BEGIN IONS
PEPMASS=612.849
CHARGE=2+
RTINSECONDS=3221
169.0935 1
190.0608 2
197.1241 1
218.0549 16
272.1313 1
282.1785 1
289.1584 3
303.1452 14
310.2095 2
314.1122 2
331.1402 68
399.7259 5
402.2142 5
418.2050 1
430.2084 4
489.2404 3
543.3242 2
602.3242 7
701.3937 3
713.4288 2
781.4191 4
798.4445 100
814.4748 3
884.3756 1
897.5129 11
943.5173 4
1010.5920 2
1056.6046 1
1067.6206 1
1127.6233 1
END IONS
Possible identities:
1. PAIETGLPALSR (confidence 0.90)
PTMs: none
Chemical formula: C54H93N15O17
Calculated mass: 1223.6874 Da
Explained intensity: 5%
Backbone bonds with an ion: 6 of 11
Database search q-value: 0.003
Protein: Head-tail connector protein (gp30, A9J7B4)
Residues: 410-421
Taxon: Pseudomonas phage
Precursor neutral mass: 1223.683 Da
Stretches of unproven order: G6-L7, P8-R12
Annotation: y9 943.52 | y8 814.47 | y5 543.32 | y7 713.43 | y10 1056.60 | y11 1127.62 | b3 282.18

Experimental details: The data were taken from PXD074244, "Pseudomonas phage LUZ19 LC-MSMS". Sample source (organism): Pseudomonas phage LUZ19. The digest was prepared with trypsin. Spectra were acquired on impact II.